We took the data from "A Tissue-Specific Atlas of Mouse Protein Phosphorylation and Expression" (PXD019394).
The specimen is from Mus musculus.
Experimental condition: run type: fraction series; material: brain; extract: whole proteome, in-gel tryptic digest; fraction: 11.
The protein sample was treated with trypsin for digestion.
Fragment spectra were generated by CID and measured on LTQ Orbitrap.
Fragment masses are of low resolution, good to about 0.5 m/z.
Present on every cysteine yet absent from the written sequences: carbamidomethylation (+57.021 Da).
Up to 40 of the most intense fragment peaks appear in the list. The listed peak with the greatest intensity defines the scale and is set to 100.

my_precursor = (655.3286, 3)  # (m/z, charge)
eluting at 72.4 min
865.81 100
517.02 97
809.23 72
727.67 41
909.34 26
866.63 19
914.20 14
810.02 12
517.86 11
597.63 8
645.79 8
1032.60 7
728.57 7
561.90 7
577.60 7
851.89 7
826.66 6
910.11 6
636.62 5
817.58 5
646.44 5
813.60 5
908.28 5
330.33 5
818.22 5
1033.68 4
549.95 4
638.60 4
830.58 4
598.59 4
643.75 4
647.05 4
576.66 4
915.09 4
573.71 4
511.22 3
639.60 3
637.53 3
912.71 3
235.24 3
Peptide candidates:
1) SM(+15.99)VGGQLKNLTGSLGGGEDK - 0.95
Molecular formula: C80H138N24O31S
Calculated monoisotopic mass: 1962.9681 Da
Error: -2.1 ppm
Intensity explained: 44%
Cleavages seen: 6 of 19
From protein: Complexin-3 (Cplx3, Q8R1B5)
Protein's organism: Mus musculus
Observed mass: 1962.964 Da
Order taken from the database: S1-M2, V3-L7, L10-E18
Explained peaks: [(865.81, "y18^2"), (517.02, "y11^2"), (909.34, "b19^2"), (851.89, "b18^2"), (817.58, "b8"), (638.60, "y13^2"), (235.24, "b2")]